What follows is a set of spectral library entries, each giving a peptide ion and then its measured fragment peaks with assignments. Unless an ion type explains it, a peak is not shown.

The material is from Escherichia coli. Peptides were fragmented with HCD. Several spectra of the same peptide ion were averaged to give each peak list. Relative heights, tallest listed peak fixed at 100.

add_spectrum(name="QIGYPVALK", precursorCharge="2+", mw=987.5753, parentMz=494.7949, x=[129.103, 130.087, 136.076, 147.113, 214.155, 225.123, 260.197, 268.165, 331.235, 381.251, 444.222, 485.793, 527.356, 640.346, 711.383, 747.445], intensity=[40, 23, 100, 32, 35, 12, 17, 44, 26, 14, 23, 11, 70, 15, 20, 26], ann=["y1-H2O", "y1-NH3", "imm Y", "y1", "a2", "b2-NH3", "y2", "PVA internal", "y3", "PVAL internal", "b4-H2O", "parent-H2O(2+)", "y5", "b6-H2O", "b7-H2O", "y7"])
Confidence in the match: near certain, 99%

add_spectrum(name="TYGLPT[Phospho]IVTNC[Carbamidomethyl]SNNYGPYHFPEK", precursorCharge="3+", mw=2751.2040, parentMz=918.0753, x=[183.149, 211.143, 233.128, 237.123, 261.123, 265.118, 273.134, 301.129, 322.139, 373.207, 407.228, 435.223, 520.275, 974.472, 1251.576, 1452.646, 1612.679, 1726.714, 1827.777, 1926.828], intensity=[7, 6, 7, 77, 7, 43, 10, 7, 100, 27, 16, 5, 9, 12, 5, 7, 5, 5, 13, 7], ann=["LP-CO internal", "LP internal", "PY-CO internal", "a2", "PY internal", "b2", "YH-CO internal", "YH internal", "b3", "y3", "a4", "b4", "y4", "y8", "y10", "y12", "y13", "y14", "y15", "y16"])
Confidence in the match: near certain, 98%

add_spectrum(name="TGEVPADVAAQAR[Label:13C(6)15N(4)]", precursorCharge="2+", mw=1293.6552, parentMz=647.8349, x=[101.071, 102.055, 131.081, 141.102, 143.117, 159.076, 169.097, 169.133, 171.112, 185.127, 197.128, 201.123, 229.118, 260.123, 270.108, 284.123, 288.118, 455.259, 526.296, 625.364, 740.390, 811.427, 908.480], intensity=[13, 30, 14, 14, 13, 64, 10, 6, 10, 30, 6, 7, 8, 8, 7, 27, 64, 7, 17, 40, 20, 19, 100], ann=["imm Q", "imm E", "a2", "PA-CO internal", "VA-CO internal", "b2", "PA internal", "VP-CO internal", "VA internal", "y1", "VP internal", "EV-CO internal", "EV internal", "a3", "b3-H2O", "PAD internal", "b3", "y4", "y5", "y6", "y7", "y8", "y9"])
Confidence in the match: near certain, 99%